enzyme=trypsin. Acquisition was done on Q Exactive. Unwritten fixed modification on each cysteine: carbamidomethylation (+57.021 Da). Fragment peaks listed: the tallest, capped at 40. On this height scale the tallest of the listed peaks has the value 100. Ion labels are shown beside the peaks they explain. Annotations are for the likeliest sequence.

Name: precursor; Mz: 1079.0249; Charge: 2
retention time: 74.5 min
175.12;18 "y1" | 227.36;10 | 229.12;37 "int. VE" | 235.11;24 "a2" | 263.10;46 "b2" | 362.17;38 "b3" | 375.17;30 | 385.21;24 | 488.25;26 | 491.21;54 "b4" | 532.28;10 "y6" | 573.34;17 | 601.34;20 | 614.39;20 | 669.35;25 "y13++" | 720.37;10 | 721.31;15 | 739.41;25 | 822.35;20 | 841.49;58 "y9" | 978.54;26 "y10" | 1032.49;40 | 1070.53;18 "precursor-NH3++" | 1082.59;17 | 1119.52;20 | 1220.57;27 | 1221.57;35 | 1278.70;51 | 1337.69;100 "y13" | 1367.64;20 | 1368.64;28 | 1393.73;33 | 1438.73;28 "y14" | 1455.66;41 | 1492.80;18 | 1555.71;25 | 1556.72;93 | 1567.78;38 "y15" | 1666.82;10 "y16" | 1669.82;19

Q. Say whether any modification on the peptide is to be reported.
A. The answer is no.

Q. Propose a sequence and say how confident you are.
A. DFVEVETPMMHPLVSGAAAR
Assignment confidence: 0.99

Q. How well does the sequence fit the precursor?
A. Expected m/z 1079.0270; deviation -1.9 ppm.

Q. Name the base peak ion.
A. What appears at m/z 1337.69 is y13, namely the last 13 residues (PMMHPLVSGAAAR), charge 1+.